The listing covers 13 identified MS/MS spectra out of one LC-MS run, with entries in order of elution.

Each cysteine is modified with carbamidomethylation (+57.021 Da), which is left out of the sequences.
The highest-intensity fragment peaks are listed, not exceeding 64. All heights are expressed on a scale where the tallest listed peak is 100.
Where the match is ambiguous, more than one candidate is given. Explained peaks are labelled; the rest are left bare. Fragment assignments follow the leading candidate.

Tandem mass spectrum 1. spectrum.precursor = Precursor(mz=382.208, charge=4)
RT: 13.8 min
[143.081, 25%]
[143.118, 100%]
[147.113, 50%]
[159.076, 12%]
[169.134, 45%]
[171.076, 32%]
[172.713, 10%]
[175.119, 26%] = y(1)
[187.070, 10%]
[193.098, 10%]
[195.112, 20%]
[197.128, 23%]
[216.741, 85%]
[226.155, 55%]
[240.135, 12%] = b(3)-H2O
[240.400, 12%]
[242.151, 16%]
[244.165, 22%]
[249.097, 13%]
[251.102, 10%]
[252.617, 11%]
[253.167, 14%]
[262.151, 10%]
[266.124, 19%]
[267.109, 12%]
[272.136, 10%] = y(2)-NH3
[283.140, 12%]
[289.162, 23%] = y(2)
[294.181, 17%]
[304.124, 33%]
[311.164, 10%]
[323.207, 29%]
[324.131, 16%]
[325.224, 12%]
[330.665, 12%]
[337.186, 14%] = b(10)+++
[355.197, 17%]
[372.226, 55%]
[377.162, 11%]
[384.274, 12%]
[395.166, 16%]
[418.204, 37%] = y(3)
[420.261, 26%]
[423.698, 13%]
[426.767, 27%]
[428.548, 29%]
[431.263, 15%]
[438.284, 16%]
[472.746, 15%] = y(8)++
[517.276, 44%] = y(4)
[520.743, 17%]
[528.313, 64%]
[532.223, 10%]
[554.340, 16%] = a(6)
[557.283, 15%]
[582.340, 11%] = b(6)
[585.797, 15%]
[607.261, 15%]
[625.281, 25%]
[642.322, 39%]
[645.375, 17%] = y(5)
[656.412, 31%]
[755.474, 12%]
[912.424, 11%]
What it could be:
* GSIRPAPSDKVENR, fairly high, 90%
Theoretical neutral mass: 1524.8009 Da
Species: Bos taurus

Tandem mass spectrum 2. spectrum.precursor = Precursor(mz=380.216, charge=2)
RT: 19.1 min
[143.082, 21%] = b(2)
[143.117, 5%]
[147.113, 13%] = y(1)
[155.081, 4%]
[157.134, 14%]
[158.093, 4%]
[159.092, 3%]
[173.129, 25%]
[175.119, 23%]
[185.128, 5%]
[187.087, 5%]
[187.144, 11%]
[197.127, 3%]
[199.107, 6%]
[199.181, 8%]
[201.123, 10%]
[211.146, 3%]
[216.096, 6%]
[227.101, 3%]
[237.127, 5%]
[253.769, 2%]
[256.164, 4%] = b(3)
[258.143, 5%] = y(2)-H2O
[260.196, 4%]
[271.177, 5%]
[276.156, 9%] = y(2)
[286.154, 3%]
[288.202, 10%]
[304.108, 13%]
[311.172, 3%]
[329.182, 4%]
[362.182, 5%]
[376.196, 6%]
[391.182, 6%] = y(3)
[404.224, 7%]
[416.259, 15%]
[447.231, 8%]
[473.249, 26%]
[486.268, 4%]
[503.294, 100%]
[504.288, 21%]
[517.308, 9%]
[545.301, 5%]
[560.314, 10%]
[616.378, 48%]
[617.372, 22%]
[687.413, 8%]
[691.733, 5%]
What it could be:
* AAILDEK, fairly high, 90%
Theoretical neutral mass: 758.4174 Da
Species: Bos taurus

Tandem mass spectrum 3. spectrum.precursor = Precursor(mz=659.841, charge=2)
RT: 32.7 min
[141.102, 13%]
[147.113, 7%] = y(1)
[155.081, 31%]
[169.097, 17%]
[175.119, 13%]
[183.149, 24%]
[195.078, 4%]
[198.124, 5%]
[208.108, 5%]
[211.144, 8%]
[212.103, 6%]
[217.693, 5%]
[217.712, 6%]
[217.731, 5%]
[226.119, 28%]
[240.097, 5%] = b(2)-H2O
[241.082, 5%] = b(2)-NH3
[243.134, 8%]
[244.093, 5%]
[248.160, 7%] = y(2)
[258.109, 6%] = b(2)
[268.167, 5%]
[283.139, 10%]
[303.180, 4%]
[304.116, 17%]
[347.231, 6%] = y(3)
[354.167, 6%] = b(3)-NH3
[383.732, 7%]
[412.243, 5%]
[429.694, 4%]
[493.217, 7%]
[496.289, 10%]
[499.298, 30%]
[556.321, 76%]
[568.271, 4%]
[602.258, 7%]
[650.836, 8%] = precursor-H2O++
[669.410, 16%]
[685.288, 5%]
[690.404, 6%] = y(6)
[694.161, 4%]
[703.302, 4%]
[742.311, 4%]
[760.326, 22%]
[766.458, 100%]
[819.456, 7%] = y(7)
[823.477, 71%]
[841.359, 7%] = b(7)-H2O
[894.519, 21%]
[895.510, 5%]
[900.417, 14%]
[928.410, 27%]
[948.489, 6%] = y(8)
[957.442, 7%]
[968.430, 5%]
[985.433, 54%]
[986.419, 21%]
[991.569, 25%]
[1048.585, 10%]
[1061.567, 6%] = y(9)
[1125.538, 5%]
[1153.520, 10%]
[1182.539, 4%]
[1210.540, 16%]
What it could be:
* QELEETEIVTK, fairly high, 90%
Theoretical neutral mass: 1317.6664 Da
Apparently also in the isolation window: SGDRGETGPAGPAGPIGPVGAR (3+, m/z 659.34): y(1) 175.119, y(3) 303.180, y(5) 499.298, y(6) 556.321, b(6) 602.258, y(7) 669.410, b(7) 703.302, b(8) 760.326, y(8) 766.458, y(9) 823.477, y(10) 894.519, b(10) 928.410, b(11) 985.433, y(11) 991.569, y(12) 1048.585, b(13) 1153.520, b(14) 1210.540

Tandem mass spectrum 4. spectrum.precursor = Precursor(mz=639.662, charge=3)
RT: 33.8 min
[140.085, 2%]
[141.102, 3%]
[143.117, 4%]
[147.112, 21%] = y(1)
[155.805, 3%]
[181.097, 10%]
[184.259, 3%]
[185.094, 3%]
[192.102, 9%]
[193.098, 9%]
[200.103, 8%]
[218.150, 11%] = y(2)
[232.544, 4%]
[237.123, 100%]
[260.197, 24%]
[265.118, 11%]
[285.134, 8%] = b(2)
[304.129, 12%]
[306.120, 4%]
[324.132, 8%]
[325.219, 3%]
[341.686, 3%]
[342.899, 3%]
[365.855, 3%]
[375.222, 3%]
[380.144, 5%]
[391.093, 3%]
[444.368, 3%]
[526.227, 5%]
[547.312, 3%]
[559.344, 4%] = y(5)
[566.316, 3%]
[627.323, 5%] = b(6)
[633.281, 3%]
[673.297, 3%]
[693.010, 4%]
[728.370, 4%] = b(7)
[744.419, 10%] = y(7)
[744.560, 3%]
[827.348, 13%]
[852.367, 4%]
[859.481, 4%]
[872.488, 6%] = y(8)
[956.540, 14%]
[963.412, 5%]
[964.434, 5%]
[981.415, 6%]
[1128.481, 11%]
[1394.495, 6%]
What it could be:
* FHGTALTSTEQGQEVIAK, fairly high, 90%
Theoretical neutral mass: 1915.9640 Da
Apparently also in the isolation window: TYDATTHFETTCDDIK (3+, m/z 639.94): y(2) 260.197, b(2) 265.118, y(3) 375.222, b(3) 380.144, y(8) 981.415, y(9) 1128.481

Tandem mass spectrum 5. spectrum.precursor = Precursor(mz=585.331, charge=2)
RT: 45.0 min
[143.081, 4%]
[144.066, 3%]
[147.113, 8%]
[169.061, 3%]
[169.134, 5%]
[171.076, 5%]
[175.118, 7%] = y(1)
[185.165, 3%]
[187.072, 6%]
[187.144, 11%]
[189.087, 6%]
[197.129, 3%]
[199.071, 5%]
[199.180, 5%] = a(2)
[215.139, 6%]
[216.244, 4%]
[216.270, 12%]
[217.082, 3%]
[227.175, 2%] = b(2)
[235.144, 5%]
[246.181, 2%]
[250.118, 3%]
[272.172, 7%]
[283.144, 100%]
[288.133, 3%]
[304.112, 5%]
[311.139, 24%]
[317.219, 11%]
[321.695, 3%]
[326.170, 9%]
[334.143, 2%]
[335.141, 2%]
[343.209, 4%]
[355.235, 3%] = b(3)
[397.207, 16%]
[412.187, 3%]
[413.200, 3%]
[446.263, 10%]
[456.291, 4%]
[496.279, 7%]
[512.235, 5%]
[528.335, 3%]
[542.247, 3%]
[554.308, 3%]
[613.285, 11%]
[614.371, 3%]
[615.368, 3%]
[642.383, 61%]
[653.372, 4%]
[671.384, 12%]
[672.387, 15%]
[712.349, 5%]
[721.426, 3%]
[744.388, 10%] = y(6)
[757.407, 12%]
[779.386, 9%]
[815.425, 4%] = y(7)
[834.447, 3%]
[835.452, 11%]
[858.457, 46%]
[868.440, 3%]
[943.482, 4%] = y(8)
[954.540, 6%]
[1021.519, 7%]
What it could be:
* LLQAPELETR, fairly high, 90%
Theoretical neutral mass: 1168.6452 Da
Species: Bos taurus

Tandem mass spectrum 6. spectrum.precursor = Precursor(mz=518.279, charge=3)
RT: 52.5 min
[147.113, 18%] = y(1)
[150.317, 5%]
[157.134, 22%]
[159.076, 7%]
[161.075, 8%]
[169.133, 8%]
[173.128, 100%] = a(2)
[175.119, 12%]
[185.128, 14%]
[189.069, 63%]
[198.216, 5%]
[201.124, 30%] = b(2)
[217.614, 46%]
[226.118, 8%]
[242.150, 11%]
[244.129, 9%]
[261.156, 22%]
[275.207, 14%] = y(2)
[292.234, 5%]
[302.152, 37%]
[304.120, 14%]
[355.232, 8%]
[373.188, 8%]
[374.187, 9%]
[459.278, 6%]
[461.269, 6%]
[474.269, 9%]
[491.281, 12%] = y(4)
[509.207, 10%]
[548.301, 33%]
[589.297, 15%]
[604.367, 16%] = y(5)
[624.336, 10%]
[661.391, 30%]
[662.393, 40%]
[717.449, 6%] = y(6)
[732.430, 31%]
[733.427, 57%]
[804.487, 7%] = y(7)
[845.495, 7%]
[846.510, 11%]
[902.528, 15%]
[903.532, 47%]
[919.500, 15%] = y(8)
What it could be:
* SLTGFQDSILTDKK, high, 99%
Theoretical neutral mass: 1551.8144 Da
Species: Bos taurus
Apparently also in the isolation window: MGLALSSLNK (2+, m/z 517.29): b(2) 189.069, y(2) 261.156, b(3) 302.152, b(4) 373.188, y(4) 461.269, y(5) 548.301, y(6) 661.391, y(9) 902.528

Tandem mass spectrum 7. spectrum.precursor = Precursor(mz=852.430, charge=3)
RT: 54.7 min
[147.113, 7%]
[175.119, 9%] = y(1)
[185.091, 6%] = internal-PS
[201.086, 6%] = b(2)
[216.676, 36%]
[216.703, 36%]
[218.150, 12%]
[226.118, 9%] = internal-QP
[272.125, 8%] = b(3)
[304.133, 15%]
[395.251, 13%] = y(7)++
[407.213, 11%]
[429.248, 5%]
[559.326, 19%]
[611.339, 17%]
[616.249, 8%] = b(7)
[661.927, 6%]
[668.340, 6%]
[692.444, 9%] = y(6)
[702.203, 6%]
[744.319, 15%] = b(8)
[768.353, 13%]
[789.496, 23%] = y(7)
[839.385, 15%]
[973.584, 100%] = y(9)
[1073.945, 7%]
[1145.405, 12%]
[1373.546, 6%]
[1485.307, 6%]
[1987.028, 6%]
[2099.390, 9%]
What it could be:
* AEAASDAQPSAASEGPAAPSPPPPLLR, fairly high, 90%
Theoretical neutral mass: 2554.2663 Da
Species: Bos taurus

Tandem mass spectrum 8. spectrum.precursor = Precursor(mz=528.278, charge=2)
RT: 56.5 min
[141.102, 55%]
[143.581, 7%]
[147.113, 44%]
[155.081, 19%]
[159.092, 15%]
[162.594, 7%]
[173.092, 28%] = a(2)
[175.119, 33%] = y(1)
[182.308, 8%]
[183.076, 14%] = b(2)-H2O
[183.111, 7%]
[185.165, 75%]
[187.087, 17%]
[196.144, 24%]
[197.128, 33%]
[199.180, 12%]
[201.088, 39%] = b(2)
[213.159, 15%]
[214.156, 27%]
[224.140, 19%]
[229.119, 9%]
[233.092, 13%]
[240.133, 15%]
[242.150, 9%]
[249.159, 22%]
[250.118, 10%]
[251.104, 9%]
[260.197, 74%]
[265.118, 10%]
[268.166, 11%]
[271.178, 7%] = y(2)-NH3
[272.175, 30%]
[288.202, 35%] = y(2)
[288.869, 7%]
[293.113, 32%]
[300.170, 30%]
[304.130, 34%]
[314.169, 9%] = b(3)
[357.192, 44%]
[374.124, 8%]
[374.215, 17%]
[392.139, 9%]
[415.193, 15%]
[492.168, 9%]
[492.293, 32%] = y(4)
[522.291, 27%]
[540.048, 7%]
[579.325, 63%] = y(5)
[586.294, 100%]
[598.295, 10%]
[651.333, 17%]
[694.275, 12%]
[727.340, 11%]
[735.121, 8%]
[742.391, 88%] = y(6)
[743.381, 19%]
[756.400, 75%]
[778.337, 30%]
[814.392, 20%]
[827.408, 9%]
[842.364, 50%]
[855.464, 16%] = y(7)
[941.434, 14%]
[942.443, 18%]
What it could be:
* EAIYSGFIR, high, 99%
Theoretical neutral mass: 1054.5447 Da
Species: Bos taurus

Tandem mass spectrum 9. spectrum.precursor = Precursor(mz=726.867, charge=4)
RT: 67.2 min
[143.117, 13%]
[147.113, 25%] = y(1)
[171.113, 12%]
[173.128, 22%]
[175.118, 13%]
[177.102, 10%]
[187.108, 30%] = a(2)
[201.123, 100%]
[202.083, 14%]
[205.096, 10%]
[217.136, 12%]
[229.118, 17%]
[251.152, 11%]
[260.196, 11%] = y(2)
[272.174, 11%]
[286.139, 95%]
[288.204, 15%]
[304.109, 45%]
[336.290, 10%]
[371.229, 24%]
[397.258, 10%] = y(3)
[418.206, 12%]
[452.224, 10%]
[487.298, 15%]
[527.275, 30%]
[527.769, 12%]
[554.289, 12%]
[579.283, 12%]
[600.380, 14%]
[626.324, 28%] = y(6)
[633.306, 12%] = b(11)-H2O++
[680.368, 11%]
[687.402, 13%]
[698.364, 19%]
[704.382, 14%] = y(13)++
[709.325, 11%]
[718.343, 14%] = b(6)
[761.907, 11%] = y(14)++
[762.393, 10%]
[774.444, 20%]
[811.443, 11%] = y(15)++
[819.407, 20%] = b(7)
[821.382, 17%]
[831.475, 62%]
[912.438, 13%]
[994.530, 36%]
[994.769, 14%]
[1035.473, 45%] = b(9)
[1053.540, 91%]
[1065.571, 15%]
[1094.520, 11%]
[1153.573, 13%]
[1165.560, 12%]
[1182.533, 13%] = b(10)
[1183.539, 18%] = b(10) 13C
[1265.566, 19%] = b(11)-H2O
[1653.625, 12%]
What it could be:
* DVFREATTDFTVDSRPLTQVGGDHIK, fairly high, 90%
Theoretical neutral mass: 2903.4413 Da
Species: Bos taurus

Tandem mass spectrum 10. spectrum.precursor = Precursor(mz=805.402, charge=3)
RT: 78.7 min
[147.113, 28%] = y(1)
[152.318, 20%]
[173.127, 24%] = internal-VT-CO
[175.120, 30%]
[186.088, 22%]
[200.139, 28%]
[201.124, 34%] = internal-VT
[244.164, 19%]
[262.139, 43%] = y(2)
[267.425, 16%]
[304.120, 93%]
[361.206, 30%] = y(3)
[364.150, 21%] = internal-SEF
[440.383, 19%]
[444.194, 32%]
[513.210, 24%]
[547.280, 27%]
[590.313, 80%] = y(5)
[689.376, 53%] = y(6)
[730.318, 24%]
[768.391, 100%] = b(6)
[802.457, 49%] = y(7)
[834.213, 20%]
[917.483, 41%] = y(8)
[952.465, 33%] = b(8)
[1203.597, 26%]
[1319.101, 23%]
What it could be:
* KYSEFLPSMQSAQDLVTQVDK, fairly high, 90%
Theoretical neutral mass: 2413.1835 Da
Species: Bos taurus

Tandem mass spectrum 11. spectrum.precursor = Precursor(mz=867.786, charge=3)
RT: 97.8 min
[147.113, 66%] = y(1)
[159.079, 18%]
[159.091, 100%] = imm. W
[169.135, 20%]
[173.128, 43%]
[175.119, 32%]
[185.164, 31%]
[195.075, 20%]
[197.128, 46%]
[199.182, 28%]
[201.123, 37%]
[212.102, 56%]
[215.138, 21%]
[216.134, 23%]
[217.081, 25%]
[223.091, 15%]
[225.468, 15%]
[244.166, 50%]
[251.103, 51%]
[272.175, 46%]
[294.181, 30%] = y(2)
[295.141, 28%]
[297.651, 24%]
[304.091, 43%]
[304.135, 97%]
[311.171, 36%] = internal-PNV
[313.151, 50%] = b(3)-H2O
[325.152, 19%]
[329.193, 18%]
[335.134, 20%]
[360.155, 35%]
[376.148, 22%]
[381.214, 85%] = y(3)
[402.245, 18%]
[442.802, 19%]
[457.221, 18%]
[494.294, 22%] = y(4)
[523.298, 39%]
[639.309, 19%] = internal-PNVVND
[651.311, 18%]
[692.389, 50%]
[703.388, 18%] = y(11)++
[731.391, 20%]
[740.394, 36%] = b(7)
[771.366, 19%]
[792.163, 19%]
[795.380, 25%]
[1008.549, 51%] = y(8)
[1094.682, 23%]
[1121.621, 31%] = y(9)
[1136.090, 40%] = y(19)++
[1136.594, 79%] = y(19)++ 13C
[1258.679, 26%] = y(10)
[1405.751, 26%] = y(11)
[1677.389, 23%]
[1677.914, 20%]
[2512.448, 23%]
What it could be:
* DSKPNVVNDNIFHIQWSLISFK, fairly high, 90%
Theoretical neutral mass: 2600.3387 Da
Species: Bos taurus

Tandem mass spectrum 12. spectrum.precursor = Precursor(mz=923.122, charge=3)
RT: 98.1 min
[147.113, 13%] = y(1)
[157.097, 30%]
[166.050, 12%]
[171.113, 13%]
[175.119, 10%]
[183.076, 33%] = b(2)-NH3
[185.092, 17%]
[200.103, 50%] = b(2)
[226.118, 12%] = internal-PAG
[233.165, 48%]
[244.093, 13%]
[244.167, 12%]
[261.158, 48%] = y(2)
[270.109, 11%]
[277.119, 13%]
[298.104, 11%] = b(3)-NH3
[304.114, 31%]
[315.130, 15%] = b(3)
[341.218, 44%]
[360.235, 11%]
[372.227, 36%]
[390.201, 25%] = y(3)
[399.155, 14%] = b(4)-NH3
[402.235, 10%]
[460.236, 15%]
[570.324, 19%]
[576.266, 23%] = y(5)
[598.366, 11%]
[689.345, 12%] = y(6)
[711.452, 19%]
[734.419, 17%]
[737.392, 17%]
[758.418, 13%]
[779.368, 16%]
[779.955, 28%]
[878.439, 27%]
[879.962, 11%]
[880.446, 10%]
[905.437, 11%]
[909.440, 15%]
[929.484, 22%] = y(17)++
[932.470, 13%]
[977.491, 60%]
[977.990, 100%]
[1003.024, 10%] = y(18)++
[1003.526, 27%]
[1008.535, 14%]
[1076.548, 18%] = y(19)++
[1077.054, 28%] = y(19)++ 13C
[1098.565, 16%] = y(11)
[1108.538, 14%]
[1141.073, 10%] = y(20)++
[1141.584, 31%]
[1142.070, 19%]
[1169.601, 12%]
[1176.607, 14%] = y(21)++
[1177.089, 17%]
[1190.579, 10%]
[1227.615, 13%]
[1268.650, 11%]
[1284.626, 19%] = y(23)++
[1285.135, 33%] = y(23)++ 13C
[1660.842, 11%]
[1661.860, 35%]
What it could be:
* AQDTAEFFFEDVRLPAGALLGEENK, high, 99%
Theoretical neutral mass: 2766.3501 Da
Species: Bos taurus

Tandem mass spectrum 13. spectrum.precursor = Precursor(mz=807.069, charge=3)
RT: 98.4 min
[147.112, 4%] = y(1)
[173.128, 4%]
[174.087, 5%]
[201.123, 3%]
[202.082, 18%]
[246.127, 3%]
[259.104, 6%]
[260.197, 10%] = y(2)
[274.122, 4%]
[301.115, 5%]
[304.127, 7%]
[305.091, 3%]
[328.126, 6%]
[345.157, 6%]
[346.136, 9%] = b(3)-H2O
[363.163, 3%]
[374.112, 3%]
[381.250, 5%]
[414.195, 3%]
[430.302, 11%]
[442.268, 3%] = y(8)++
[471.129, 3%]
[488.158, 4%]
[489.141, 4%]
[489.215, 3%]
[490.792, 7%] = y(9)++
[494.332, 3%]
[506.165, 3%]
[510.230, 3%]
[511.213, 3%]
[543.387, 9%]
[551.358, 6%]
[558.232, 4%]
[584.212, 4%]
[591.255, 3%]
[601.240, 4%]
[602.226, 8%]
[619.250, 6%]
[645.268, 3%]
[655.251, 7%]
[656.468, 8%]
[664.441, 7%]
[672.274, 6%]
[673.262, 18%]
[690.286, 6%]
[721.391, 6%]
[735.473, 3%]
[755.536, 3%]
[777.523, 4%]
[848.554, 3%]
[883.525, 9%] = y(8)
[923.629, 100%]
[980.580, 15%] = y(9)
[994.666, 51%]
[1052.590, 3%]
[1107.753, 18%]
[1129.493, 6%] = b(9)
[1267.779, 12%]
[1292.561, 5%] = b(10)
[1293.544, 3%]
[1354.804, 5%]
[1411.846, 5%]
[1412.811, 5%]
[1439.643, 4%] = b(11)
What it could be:
* FSEAEHWLEYFPPLAVQDLK, fairly high, 90%
Theoretical neutral mass: 2418.1896 Da
Species: Bos taurus
Apparently also in the isolation window: NSGSCLAPAVIIGLLK (2+, m/z 806.96): b(2) 202.082, b(3) 259.104, y(4) 430.302, b(5) 506.165, y(5) 543.387, b(6) 619.250, y(6) 656.468, b(7) 690.286, y(7) 755.536, y(9) 923.629, y(10) 994.666, y(11) 1107.753, y(12) 1267.779

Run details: The biological material was derived from Bos taurus. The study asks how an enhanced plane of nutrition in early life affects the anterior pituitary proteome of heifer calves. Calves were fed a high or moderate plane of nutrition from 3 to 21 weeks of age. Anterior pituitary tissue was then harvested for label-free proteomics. Peptides were generated by digestion with trypsin. The fragmentation method was HCD, and the measurements were made on Q Exactive HF.